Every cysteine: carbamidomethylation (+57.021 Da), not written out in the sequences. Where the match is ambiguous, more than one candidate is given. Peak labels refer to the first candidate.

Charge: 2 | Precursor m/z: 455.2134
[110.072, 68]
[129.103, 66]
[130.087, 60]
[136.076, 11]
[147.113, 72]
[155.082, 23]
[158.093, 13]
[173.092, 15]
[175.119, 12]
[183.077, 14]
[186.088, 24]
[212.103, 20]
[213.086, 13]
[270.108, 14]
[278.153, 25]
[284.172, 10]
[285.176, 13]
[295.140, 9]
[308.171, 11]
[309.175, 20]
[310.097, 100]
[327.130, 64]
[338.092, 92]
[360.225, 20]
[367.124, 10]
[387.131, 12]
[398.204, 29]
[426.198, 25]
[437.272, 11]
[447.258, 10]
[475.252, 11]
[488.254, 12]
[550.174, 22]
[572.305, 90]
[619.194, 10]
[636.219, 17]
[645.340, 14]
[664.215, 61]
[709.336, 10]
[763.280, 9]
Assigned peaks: 129.103 (y1-18), 130.087 (y1-17), 147.113 (y1), 173.092 (a2), 183.077 (b2-18), 278.153 (y2), 387.131 (b4-18), 488.254 (y4-17), 645.340 (y6-64), 709.336 (y6)
Peptide: EAGM(ox)QVMK - 0.90
Mods: oxidation on M4
Chemical formula: C36H64N10O13S2
Theoretical neutral mass: 908.4096 Da
Share of listed intensity explained: 26%

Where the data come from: Derived from Moorella thermoacetica ATCC 39073. Recorded for this sample: strain: ATCC 39073. The proteins had been digested by trypsin. Acquisition details: instrument Orbitrap Fusion Lumos, fragmentation HCD.